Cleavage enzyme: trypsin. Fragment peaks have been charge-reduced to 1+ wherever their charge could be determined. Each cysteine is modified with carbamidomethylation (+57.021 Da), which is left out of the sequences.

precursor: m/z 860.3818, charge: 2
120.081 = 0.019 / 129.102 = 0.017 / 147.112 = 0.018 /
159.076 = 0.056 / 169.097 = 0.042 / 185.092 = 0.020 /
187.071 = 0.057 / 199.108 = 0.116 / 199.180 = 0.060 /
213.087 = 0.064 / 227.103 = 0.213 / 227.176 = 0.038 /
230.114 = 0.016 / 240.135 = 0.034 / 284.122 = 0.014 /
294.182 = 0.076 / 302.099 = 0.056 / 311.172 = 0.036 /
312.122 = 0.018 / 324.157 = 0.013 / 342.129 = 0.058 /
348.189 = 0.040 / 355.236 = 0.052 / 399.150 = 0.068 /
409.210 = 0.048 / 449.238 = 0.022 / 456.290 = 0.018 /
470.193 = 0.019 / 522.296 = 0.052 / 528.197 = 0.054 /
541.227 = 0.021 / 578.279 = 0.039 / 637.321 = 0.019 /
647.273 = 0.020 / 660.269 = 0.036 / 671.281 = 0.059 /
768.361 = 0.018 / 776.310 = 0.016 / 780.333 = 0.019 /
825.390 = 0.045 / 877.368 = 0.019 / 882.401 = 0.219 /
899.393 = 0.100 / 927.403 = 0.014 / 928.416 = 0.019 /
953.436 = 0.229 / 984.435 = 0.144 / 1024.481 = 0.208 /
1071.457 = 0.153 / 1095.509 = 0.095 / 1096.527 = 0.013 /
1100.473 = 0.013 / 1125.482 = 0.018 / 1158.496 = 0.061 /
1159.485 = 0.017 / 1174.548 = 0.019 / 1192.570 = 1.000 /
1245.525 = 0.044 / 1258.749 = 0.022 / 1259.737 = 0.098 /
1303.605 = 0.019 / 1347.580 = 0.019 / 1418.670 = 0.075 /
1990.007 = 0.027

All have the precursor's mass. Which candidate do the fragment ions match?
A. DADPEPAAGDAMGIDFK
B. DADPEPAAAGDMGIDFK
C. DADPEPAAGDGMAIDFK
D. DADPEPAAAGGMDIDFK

Selected: D, DADPEPAAAGGMDIDFK.

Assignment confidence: high
Annotation: 147.11 [y(1)]; 294.18 [y(2)]; 409.21 [y(3)]; 522.30 [y(4)]; 637.32 [y(5)]; 768.36 [y(6)]; 825.39 [y(7)]; 882.40 [y(8)]; 953.44 [y(9)]; 1024.48 [y(10)]; 1095.51 [y(11)]; 1192.57 [y(12)]; 1418.67 [y(14)]; 187.07 [b(2)]; 302.10 [b(3)]; 399.15 [b(4)]; 528.20 [b(5)]; 129.10 [y(1)-H2O]; 1174.55 [y(12)-H2O]; 1303.61 [y(13)-H2O]; 877.37 [b(10)-H2O]; 159.08 [a(2)]; 169.10 [internal-PA]; 185.09 [internal-DP-CO]; 199.11 [internal-PE-CO]; 213.09 [internal-DP]; 227.10 [internal-PE]; 240.14 [internal-PAA]; 284.12 [internal-ADP]; 311.17 [internal-PAAA]; 324.16 [internal-PEP]; 342.13 [internal-DPE]; 120.08 [imm(F)]